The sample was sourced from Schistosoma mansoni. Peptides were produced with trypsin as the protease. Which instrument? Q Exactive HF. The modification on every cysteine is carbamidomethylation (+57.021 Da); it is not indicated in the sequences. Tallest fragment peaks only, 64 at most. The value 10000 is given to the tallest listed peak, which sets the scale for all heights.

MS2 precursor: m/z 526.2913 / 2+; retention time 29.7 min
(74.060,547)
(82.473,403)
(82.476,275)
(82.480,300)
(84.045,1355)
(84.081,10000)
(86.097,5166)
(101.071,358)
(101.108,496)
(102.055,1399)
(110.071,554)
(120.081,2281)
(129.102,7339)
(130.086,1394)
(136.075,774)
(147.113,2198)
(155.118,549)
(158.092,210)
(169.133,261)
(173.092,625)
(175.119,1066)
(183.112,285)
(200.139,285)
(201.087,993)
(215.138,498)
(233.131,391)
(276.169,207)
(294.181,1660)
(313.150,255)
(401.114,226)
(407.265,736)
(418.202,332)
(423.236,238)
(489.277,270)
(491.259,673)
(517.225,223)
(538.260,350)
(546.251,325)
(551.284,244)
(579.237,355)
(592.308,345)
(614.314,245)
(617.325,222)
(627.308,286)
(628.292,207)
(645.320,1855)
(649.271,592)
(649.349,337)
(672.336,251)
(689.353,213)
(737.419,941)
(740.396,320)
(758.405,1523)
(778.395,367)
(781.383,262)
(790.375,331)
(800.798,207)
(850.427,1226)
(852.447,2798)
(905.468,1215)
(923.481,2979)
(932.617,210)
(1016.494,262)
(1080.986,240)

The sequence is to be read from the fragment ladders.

A precursor at m/z 526.2913 with charge 2+ means a neutral mass of 1050.568 Da.

y ladder (C-terminus first), start = water + proton (19.018):
y1 147.113: +128.095 = K
y2 294.181: +147.068 = F
y3 407.265: +113.084 = L/I
y? 737.419: +330.154 = a stretch that the mass alone does not identify
y? 852.447: +115.028 = D
y? 923.481: +71.034 = A
Difference between MH+ and the last y ion: 128.09 = K

b series | from N-terminus | start H+ (1.007):
b2 200.139: +199.132 = possibly A + K
b? 546.251: +346.112 = possibly C(+57.02) + W
b? 645.320: +99.069 = V
b? 758.405: +113.085 = L/I
b? 905.468: +147.063 = F
From the final b ion to the full peptide (MH+, water subtracted): 128.10 = K

Joining the ladders at b 546.251 and y 737.419: 231.09 = possibly A + C(+57.02)

Putting the steps together: KAD[231.09 Da]VLFK. This is not a full sequence. Each L may be isoleucine.

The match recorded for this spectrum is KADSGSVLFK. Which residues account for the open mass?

SGS accounts for the 231.09 gap (calc. 231.086).
Total: 1050.571 Da calculated, 1050.568 Da from the precursor.

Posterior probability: 99%
Identified fragments: y1 at 147.113, y2 at 294.181, y3 at 407.265, y7 at 737.419, y8 at 852.447, y9 at 923.481, b2 at 200.139, b6 at 546.251, b7 at 645.320, b8 at 758.405, b9 at 905.468, y1-H2O at 129.102, y1-NH3 at 130.086, y2-H2O at 276.169, b2-NH3 at 183.112, b7-H2O at 627.308, b7-NH3 at 628.292, b8-H2O at 740.396, a1 at 101.108, a7 at 617.325, imm(K-NH3) at 84.081, imm(L/I) at 86.097, imm(F) at 120.081